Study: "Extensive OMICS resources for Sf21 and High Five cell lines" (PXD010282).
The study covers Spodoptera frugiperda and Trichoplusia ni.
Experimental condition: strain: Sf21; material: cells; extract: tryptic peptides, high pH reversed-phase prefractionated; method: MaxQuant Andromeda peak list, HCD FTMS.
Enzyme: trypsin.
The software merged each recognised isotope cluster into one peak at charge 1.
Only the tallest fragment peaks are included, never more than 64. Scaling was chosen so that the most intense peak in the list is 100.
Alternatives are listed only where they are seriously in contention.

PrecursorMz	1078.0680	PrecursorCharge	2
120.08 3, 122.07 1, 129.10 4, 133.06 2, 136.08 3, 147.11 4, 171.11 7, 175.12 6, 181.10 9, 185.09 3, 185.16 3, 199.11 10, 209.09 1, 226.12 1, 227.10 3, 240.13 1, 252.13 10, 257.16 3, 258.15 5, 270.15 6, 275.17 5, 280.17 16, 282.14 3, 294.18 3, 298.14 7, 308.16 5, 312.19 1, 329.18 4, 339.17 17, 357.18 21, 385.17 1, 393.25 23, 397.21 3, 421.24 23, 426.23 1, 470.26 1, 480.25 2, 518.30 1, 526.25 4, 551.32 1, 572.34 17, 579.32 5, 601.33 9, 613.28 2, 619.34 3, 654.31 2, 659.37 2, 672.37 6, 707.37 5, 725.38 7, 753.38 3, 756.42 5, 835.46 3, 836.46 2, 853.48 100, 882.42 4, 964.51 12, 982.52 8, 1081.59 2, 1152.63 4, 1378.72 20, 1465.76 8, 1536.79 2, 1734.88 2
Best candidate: [Gln->pyro-Glu]-QPVLPTASPEAVEPPSPTVQK, probability 0.99
Theoretical neutral mass: 2154.1209 Da; Cleavages seen: 16 of 20; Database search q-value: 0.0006; Organism: Spodoptera frugiperda; Neutral mass: 2154.121 Da
Marked peaks:
m/z 147.11: y1
m/z 275.17: y2
m/z 572.34: y5
m/z 659.37: y6
m/z 756.42: y7
m/z 853.48: y8
m/z 982.52: y9
m/z 1081.59: y10
m/z 1152.63: y11
m/z 1378.72: y13
m/z 1465.76: y14
m/z 1536.79: y15
m/z 1734.88: y17
m/z 209.09: b2
m/z 308.16: b3
m/z 421.24: b4
m/z 518.30: b5
m/z 619.34: b6
m/z 129.10: y1-H2O
m/z 257.16: y2-H2O
m/z 258.15: y2-NH3
m/z 835.46: y8-H2O
m/z 836.46: y8-NH3
m/z 964.51: y9-H2O
m/z 601.33: b6-H2O
m/z 672.37: b7-H2O
m/z 181.10: a2
m/z 280.17: a3
m/z 393.25: a4
m/z 171.11: int(AV)
m/z 185.09: int(SP)
m/z 199.11: int(PT)
m/z 227.10: int(PE)
m/z 252.13: int(PTA-H2O)
m/z 270.15: int(PTA)
m/z 282.14: int(PPS)
m/z 298.14: int(PEA)
m/z 329.18: int(TVQ)
m/z 357.18: int(PTAS)
m/z 385.17: int(ASPE)
m/z 397.21: int(PEAV)
m/z 426.23: int(PTVQ)
m/z 480.25: int(PPSPT)
m/z 526.25: int(PEAVE)
m/z 579.32: int(PPSPTV)